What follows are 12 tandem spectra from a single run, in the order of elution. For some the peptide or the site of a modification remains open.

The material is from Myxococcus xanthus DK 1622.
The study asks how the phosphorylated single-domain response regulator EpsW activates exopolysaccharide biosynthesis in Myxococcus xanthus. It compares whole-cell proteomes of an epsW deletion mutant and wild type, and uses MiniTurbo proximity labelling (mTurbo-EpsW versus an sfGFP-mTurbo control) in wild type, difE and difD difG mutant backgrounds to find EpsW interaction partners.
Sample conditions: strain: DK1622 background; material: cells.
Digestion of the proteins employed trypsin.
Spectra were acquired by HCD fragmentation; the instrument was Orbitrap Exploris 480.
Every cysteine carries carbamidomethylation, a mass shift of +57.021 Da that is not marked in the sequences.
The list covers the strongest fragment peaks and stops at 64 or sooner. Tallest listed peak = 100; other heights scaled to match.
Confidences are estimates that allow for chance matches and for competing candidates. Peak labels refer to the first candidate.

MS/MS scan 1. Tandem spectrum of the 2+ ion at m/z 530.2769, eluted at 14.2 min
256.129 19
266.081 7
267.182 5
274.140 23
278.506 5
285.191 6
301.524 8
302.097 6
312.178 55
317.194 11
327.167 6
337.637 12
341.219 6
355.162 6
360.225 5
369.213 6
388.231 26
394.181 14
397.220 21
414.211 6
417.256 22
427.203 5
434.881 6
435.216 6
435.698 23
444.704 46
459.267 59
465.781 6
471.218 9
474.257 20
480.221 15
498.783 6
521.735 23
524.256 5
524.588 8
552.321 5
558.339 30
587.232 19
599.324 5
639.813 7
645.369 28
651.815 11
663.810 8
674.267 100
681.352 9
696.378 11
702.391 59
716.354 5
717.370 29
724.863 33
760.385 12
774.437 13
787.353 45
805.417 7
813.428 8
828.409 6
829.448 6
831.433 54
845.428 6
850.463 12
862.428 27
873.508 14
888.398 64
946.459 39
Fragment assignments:
y5: 459.27
y8: 702.39
y9: 831.43
y10: 946.46
y6: 558.34
y7: 645.37
y4: 388.23
y3: 317.19
y9-H2O: 813.43
internal DEG: 302.10
Sequences that fit:
1. LDEGSVAAAAR, very strong

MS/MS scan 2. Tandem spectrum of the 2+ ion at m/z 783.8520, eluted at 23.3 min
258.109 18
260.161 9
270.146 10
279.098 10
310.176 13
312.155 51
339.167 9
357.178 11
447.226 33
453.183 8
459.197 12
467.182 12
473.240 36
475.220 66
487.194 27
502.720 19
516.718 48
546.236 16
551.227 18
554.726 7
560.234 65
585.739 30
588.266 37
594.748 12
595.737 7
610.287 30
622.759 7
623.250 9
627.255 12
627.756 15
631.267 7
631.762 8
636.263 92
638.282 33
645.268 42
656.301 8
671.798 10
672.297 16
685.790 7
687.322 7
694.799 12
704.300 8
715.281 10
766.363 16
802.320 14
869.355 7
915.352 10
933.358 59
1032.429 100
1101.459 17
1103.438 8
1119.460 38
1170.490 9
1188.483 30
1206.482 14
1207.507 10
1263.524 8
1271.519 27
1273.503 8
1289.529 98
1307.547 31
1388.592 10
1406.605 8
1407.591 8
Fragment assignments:
b9: 1032.43
b12-H2O: 1289.53
b10^2+: 560.23
b8: 933.36
b9^2+: 516.72
b12-H2O^2+: 645.27
b10: 1119.46
b12: 1307.55
b11-H2O: 1188.48
b4: 487.19
b10-H2O^2+: 551.23
b10-H2O: 1101.46
b11: 1206.48
b7: 802.32
b11-H2O^2+: 594.75
a4: 459.20
b13-H2O^2+: 694.80
b8^2+: 467.18
b2: 279.10
b13-H2O: 1388.59
b8-H2O: 915.35
b6: 715.28
y3: 260.16
b13: 1406.61
Sequences that fit:
1. YDAHPMSMVSSTVAA, very strong

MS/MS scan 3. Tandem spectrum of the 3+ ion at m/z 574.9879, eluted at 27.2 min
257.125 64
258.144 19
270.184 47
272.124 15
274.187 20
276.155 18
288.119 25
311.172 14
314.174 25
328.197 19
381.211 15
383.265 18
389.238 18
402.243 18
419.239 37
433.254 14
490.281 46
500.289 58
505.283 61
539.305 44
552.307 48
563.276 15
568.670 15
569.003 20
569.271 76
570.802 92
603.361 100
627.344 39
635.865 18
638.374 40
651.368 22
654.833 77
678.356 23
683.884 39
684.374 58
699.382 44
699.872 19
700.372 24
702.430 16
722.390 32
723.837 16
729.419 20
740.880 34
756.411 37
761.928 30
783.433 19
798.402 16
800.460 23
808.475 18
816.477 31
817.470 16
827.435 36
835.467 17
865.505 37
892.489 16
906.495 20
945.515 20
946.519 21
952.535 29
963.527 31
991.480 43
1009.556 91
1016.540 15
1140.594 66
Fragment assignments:
y11^2+: 570.80
y10: 1009.56
y11: 1140.59
b3: 257.13
y10^2+: 505.28
internal GVL: 270.18
y4: 539.31
y5: 638.37
y13^2+: 683.88
y12^2+: 627.34
y8: 865.51
y15^2+: 761.93
y9: 952.54
y3: 402.24
internal GVLL: 383.27
y7: 808.48
y8^2+: 433.25
Sequences that fit:
1. AQGVLLMGSGGIVHNLR isolated at M+1, very strong

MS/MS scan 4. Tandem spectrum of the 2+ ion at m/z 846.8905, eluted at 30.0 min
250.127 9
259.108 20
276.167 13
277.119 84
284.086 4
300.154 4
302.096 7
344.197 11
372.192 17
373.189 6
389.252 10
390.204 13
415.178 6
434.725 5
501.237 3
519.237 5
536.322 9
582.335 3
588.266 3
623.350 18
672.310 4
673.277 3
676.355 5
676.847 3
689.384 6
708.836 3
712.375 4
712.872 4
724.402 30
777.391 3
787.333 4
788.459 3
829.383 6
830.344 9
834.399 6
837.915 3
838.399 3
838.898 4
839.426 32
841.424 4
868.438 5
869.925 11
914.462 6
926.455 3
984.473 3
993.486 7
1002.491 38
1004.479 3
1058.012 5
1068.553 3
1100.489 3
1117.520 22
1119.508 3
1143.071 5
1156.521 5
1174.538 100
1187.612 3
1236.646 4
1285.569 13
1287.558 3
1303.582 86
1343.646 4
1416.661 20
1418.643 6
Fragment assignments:
y10: 1174.54
y11: 1303.58
b2: 277.12
y8: 1002.49
y7: 839.43
y6: 724.40
y9: 1117.52
y12: 1416.66
b2-H2O: 259.11
y5: 623.35
b3-H2O: 372.19
b3: 390.20
y2: 276.17
y11-H2O: 1285.57
y3: 389.25
y4: 536.32
internal EGD: 302.10
y10-H2O: 1156.52
internal IEG: 300.15
internal EGD-H2O: 284.09
y8-H2O: 984.47
b6-H2O: 673.28
y12^2+: 708.84
b4-H2O: 501.24
y9-NH3: 1100.49
Sequences that fit:
1. EFIEGDYDTSFLTR, very strong

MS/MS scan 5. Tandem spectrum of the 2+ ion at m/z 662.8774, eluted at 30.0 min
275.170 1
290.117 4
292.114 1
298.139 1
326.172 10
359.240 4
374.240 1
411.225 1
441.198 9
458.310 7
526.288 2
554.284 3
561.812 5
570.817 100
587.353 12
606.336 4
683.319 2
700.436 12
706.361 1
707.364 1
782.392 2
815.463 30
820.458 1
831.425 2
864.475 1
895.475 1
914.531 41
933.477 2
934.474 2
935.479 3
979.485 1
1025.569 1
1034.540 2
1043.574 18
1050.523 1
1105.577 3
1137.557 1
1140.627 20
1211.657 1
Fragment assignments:
y10^2+: 570.82
y8: 914.53
y7: 815.46
y10: 1140.63
y9: 1043.57
y6: 700.44
y5: 587.35
internal PEV: 326.17
internal PEVD: 441.20
y4: 458.31
y10-H2O^2+: 561.81
y11^2+: 606.34
y3: 359.24
internal PEVDL: 554.28
y9-H2O: 1025.57
y11: 1211.66
internal APE: 298.14
b4: 411.23
Sequences that fit:
1. LAPEVDLEVIAR, very strong

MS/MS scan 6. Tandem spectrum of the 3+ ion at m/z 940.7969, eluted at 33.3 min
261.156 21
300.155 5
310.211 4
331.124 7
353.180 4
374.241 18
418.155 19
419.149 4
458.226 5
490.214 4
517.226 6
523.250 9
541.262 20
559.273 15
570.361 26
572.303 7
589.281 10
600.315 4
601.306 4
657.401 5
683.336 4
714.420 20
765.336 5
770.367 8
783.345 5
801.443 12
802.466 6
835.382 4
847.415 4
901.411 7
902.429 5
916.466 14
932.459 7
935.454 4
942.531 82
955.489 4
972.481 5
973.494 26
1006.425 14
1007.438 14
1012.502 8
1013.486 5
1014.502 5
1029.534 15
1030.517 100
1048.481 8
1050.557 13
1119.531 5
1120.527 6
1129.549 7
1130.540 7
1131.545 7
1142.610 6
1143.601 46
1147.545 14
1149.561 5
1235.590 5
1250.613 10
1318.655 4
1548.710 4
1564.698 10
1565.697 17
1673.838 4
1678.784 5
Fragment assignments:
y11: 1030.52
y12: 1143.60
y10: 973.49
y5: 570.36
y2: 261.16
b6-H2O: 541.26
y7: 714.42
internal STND: 418.16
y3: 374.24
b15 iso1: 1565.70
b6: 559.27
y9: 916.47
b11: 1147.55
y8: 801.44
b15: 1564.70
internal PMNFV: 589.28
y11-H2O: 1012.50
b10: 1048.48
b9: 901.41
y22^2+: 1131.55
y12^2+: 572.30
b11-H2O: 1129.55
internal TND: 331.12
b5: 458.23
b3: 300.16
y11-NH3: 1013.49
y6: 657.40
internal PMNF: 490.21
y17: 1673.84
y10-H2O: 955.49
internal PVI: 310.21
Sequences that fit:
1. ALDGTTPMNFVSTNDIIGGN[Deamidated]SGSPVINK, very strong

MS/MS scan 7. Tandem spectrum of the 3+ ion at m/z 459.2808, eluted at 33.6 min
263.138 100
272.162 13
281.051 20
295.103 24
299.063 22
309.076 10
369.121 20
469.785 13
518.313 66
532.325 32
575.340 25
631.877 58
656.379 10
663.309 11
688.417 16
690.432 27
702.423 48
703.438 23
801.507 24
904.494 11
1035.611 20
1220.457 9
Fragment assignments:
y9^2+: 518.31
y12^2+: 631.88
b6: 575.34
b8: 801.51
y9: 1035.61
b7: 688.42
y8^2+: 469.79
Sequences that fit:
1. LGGLPHILTDVLK, very strong

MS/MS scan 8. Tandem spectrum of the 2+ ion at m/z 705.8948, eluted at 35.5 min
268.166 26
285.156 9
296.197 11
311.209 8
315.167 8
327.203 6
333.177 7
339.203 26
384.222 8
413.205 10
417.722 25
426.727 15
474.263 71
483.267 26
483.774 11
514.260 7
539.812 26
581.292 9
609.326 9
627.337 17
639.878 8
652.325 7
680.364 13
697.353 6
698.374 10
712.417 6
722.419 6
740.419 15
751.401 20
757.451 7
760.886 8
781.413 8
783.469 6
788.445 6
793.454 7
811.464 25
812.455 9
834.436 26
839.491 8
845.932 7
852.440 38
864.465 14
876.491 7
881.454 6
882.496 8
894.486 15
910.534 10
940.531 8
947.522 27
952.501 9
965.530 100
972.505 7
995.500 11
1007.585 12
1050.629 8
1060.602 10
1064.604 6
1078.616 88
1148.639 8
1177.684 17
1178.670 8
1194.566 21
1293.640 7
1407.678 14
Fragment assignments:
b10: 965.53
b11: 1078.62
b9: 852.44
b10-H2O: 947.52
b4: 339.20
b3: 268.17
b9-H2O: 834.44
b8: 751.40
internal PSEVTL: 627.34
b12: 1177.68
internal PSEV: 413.21
b11-H2O: 1060.60
internal PVAPSE: 581.29
a4: 311.21
y4-H2O: 315.17
b7: 652.33
y4: 333.18
Sequences that fit:
1. APVAPSEVTLLVTGG, very strong

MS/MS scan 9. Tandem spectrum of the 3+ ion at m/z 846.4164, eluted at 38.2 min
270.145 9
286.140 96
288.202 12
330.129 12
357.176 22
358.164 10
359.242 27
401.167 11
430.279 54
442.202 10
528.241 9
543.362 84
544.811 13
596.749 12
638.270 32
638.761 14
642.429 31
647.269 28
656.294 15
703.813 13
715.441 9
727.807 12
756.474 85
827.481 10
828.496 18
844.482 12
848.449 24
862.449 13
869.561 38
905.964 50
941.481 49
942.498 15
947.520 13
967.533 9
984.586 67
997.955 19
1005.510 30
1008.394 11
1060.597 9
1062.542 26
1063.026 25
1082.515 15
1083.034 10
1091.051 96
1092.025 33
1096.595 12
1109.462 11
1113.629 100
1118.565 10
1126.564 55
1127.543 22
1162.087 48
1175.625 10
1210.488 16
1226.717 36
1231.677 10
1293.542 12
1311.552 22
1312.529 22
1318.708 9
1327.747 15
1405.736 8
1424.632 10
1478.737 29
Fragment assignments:
y10: 1113.63
y21^2+: 1091.05
b3: 286.14
y7: 756.47
y5: 543.36
y9: 984.59
y22^2+: 1126.56
y4: 430.28
y17^2+: 905.96
y18^2+: 941.48
y23^2+: 1162.09
y8: 869.56
y11: 1226.72
y6: 642.43
y19^2+: 1005.51
y3: 359.24
y20^2+: 1062.54
b4: 357.18
b14: 1311.55
b13: 1210.49
y21-NH3^2+: 1082.52
y12: 1327.75
b7: 656.29
y16^2+: 862.45
y2: 288.20
b14-H2O: 1293.54
y10-NH3: 1096.60
b11: 1008.39
b12: 1109.46
internal LED: 358.16
b15: 1424.63
b6: 528.24
Sequences that fit:
1. DVAAGNQASGDTTTLEDLNVLAALR with a sodium ion in place of a proton (+21.982 Da) (unlocalised), strong

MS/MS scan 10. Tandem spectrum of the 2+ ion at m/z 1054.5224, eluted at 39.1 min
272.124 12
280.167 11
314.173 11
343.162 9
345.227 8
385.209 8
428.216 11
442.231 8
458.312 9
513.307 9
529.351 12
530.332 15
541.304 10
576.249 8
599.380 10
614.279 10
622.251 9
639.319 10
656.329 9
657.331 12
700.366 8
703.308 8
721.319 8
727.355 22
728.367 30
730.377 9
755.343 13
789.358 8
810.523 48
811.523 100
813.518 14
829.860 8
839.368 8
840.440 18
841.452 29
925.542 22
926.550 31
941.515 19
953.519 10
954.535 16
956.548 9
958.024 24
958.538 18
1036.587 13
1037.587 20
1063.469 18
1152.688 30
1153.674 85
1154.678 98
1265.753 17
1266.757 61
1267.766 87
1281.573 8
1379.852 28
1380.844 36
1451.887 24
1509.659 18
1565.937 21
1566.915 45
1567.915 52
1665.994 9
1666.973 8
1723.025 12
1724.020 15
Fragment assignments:
b11: 1063.47
b15: 1509.66
y6: 599.38
b6: 622.25
b13: 1281.57
b7: 721.32
b7-H2O: 703.31
Sequences that fit:
1. EQGSGYVDGGIFANNPSLVAL, moderate

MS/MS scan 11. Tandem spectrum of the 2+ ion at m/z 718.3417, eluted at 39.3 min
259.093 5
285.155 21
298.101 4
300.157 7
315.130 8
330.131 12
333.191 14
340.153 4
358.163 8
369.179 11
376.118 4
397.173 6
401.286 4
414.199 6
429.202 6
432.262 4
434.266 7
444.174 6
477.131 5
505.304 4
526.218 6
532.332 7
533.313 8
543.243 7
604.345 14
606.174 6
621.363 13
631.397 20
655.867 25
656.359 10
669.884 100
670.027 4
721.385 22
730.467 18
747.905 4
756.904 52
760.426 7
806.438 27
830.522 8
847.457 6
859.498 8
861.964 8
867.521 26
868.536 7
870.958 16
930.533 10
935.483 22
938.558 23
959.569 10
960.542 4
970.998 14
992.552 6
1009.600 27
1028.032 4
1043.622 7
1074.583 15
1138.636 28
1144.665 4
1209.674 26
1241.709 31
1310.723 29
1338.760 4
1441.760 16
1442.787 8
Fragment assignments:
y9: 1074.58
y5: 604.35
y2: 333.19
y8: 959.57
y7: 830.52
y4: 533.31
b5: 606.17
b4: 477.13
y3: 432.26
Sequences that fit:
1. DDMDELLATVWK, strong

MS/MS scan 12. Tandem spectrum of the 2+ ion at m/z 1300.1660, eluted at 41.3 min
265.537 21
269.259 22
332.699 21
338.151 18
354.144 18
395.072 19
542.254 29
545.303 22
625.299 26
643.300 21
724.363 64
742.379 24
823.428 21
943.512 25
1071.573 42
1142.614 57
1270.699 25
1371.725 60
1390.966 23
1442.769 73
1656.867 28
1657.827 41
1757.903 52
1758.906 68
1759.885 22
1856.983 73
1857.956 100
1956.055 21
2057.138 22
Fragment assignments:
y15: 1442.77
y19: 1856.98
y18 iso1: 1758.91
b9-H2O: 724.36
y14: 1371.73
y12: 1142.61
y18: 1757.90
y11: 1071.57
b7: 542.25
y17: 1656.87
b8-H2O: 625.30
y13: 1270.70
y9: 943.51
b9: 742.38
y5: 545.30
y20: 1956.06
b10-H2O: 823.43
b8: 643.30
b5-H2O: 354.14
Sequences that fit:
1. AGGADVATVVTDVATQAGAVEAVEAAVR isolated at M+1, strong